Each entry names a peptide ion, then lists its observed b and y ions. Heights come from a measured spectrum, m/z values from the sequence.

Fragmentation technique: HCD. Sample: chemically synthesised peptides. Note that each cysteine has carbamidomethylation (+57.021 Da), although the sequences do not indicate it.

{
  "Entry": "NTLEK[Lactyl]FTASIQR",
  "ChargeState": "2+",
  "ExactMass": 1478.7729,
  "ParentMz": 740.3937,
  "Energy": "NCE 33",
  "peaks": [[175.119, 0.565, "y1+"], [216.098, 0.341, "b2+"], [303.178, 0.121, "y2+"], [329.182, 0.170, "b3+"], [416.262, 0.076, "y3+"], [458.225, 0.084, "b4+"], [489.251, 0.029, "b8++"], [503.294, 0.278, "y4+"], [574.331, 0.290, "y5+"], [658.341, 0.051, "b5+"], [675.378, 0.691, "y6+"], [805.409, 0.039, "b6+"], [822.447, 1.000, "y7+"], [977.494, 0.215, "b8+"], [1022.563, 0.817, "y8+"], [1151.605, 0.828, "y9+"], [1177.610, 0.025, "b10+"], [1264.690, 0.286, "y10+"]]
}

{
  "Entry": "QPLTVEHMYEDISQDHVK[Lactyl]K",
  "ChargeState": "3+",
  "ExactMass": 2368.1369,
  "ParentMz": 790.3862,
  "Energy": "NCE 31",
  "peaks": [[147.113, 0.741, "y1+"], [226.119, 0.103, "b2+"], [292.182, 0.094, "y4++"], [347.229, 0.730, "y2+"], [349.695, 0.039, "y5++"], [413.725, 0.071, "y6++"], [446.297, 0.208, "y3+"], [457.241, 0.380, "y7++"], [513.783, 0.154, "y8++"], [539.319, 0.009, "b5+"], [550.266, 0.100, "b9++"], [583.356, 0.326, "y4+"], [668.361, 0.036, "b6+"], [698.383, 0.342, "y5+"], [717.349, 0.131, "y11++"], [782.869, 0.129, "y12++"], [805.420, 0.377, "b7+"], [826.442, 0.155, "y6+"], [836.388, 0.016, "b14++"], [851.399, 0.135, "y13++"], [913.474, 1.000, "y7+"], [915.920, 0.107, "y14++"], [936.461, 0.017, "b8+"], [965.454, 0.080, "y15++"], [1011.965, 0.020, "b17++"], [1015.978, 0.114, "y16++"], [1026.558, 0.167, "y8+"], [1099.524, 0.021, "b9+"], [1141.585, 0.237, "y9+"], [1270.627, 0.130, "y10+"], [1433.691, 0.087, "y11+"], [1543.710, 0.013, "b13+"], [1564.731, 0.071, "y12+"]]
}

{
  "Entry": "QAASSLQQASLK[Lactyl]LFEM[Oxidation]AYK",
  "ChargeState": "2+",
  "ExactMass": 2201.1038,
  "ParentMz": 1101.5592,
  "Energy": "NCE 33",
  "peaks": [[136.074, 0.402, "imm(Y)"], [147.113, 0.524, "y1+"], [200.103, 0.305, "b2+"], [271.140, 0.312, "b3+"], [1317.676, 0.676, "y10+"], [1388.713, 1.000, "y11+"], [1516.772, 0.374, "y12+"]]
}

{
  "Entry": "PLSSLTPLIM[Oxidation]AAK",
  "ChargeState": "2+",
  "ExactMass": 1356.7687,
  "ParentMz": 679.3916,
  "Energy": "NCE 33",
  "peaks": [[147.113, 0.308, "y1+"], [211.144, 0.919, "b2+"], [218.150, 0.131, "y2+"], [289.187, 0.098, "y3+"], [298.176, 0.449, "b3+"], [385.208, 0.179, "b4+"], [436.222, 0.270, "y4+"], [498.292, 0.085, "b5+"], [549.307, 0.162, "y5+"], [599.340, 0.135, "b6+"], [759.443, 1.000, "y7+"], [860.491, 0.622, "y8+"], [973.575, 0.157, "y9+"], [1060.607, 0.267, "y10+"], [1147.639, 0.744, "y11+"], [1260.723, 0.157, "y12+"]]
}

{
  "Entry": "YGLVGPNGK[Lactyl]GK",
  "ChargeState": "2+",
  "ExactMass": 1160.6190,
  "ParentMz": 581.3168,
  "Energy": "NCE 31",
  "peaks": [[147.113, 0.105, "y1+"], [204.134, 0.071, "y2+"], [221.092, 0.403, "b2+"], [334.176, 0.557, "b3+"], [336.687, 0.056, "y6++"], [365.198, 0.045, "y7++"], [404.250, 0.067, "y3+"], [414.732, 0.028, "y8++"], [433.245, 0.033, "b4+"], [461.272, 0.082, "y4+"], [479.753, 0.003, "b9++"], [490.266, 0.009, "b5+"], [575.315, 0.053, "y5+"], [587.319, 0.005, "b6+"], [672.367, 0.249, "y6+"], [701.362, 0.018, "b7+"], [729.389, 1.000, "y7+"], [828.457, 0.344, "y8+"], [941.541, 0.029, "y9+"], [998.563, 0.065, "y10+"]]
}

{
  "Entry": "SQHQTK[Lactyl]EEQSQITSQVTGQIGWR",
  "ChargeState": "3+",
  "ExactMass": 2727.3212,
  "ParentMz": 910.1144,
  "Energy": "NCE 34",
  "peaks": [[175.119, 0.272, "y1+"], [216.098, 0.331, "b2+"], [353.157, 0.083, "b3+"], [361.198, 0.075, "y2+"], [418.220, 0.321, "y3+"], [456.215, 0.036, "b7++"], [481.215, 0.134, "b4+"], [520.736, 0.062, "b8++"], [531.304, 0.212, "y4+"], [582.263, 0.177, "b5+"], [584.765, 0.084, "b9++"], [628.281, 0.118, "b10++"], [659.362, 0.066, "y5+"], [692.310, 0.060, "b11++"], [716.384, 0.453, "y6+"], [748.852, 0.089, "b12++"], [782.379, 0.183, "b6+"], [817.432, 1.000, "y7+"], [911.422, 0.320, "b7+"], [916.500, 0.576, "y8+"], [1040.464, 0.300, "b8+"], [1044.558, 0.255, "y9+"], [1131.591, 0.500, "y10+"], [1168.523, 0.177, "b9+"], [1232.638, 0.837, "y11+"], [1255.555, 0.109, "b10+"], [1345.722, 0.183, "y12+"], [1383.614, 0.134, "b11+"], [1473.781, 0.055, "y13+"], [1496.698, 0.109, "b12+"], [1560.813, 0.064, "y14+"]]
}

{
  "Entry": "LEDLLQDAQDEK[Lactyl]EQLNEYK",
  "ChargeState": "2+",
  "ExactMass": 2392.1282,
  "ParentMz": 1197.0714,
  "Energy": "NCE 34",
  "peaks": [[147.113, 0.203, "y1+"], [243.134, 0.125, "b2+"], [310.176, 0.196, "y2+"], [358.161, 1.000, "b3+"], [471.245, 0.193, "b4+"], [553.262, 0.160, "y4+"], [584.329, 0.098, "b5+"], [666.346, 0.128, "y5+"], [794.404, 0.106, "y6+"], [923.447, 0.132, "y7+"]]
}

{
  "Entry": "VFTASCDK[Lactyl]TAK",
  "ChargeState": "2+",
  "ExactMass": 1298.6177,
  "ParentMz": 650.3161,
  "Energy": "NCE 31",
  "peaks": [[147.113, 0.207, "y1+"], [218.150, 0.161, "y2+"], [247.144, 1.000, "b2+"], [319.198, 0.236, "y3+"], [348.192, 0.271, "b3+"], [397.689, 0.006, "y6++"], [419.229, 0.007, "b4+"], [441.205, 0.003, "y7++"], [519.314, 0.236, "y4+"], [541.745, 0.001, "b9++"], [634.341, 0.235, "y5+"], [1200.557, 0.003, "y10+"]]
}

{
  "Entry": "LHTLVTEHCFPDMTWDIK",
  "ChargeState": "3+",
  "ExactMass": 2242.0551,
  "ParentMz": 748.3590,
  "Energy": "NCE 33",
  "peaks": [[147.113, 1.000, "y1+"], [251.150, 0.917, "b2+"], [260.197, 0.466, "y2+"], [352.198, 0.209, "b3+"], [375.224, 0.124, "y3+"], [561.303, 0.117, "y4+"], [662.351, 0.092, "y5+"], [931.500, 0.092, "b8+"], [1005.471, 0.354, "y8+"], [1152.539, 0.099, "y9+"]]
}